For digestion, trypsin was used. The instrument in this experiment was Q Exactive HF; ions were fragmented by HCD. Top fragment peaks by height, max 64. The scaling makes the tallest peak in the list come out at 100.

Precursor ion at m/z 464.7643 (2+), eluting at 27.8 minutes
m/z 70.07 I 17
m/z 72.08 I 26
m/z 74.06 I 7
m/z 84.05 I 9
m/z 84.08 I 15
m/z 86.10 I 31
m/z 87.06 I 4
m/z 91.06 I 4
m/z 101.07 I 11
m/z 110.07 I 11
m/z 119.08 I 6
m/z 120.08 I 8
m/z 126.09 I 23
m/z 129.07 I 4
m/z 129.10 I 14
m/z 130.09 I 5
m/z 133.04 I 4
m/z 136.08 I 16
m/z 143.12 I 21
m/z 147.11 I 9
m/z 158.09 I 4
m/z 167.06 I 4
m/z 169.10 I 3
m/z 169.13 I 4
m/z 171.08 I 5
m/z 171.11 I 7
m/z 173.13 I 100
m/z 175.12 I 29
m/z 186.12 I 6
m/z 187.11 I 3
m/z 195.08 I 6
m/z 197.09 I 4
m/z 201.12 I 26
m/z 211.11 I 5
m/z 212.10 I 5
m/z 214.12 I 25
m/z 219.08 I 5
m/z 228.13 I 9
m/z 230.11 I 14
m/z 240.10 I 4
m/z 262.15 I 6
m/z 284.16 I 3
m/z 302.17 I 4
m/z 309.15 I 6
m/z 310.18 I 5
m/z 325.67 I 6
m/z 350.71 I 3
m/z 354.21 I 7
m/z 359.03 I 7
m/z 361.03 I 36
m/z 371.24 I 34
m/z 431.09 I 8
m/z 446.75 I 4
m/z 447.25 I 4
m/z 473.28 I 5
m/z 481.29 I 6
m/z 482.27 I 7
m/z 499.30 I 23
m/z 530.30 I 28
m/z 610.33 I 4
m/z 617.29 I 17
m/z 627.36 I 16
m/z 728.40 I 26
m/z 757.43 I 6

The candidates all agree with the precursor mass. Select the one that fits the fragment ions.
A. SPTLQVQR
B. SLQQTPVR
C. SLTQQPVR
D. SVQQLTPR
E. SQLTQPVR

Best fit: C

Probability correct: 0.99
Interpreted peaks: [(175.12, "y1"), (371.24, "y3"), (499.30, "y4"), (627.36, "y5"), (728.40, "y6"), (201.12, "b2"), (302.17, "b3"), (158.09, "y1-NH3"), (354.21, "y3-NH3"), (481.29, "y4-H2O"), (482.27, "y4-NH3"), (610.33, "y5-NH3"), (173.13, "a2"), (212.10, "internal-TQ-H2O"), (230.11, "internal-TQ"), (70.07, "Imm-P"), (72.08, "Imm-V"), (74.06, "Imm-T"), (84.05, "Imm-Q-NH3"), (86.10, "Imm-L/I"), (101.07, "Imm-Q")]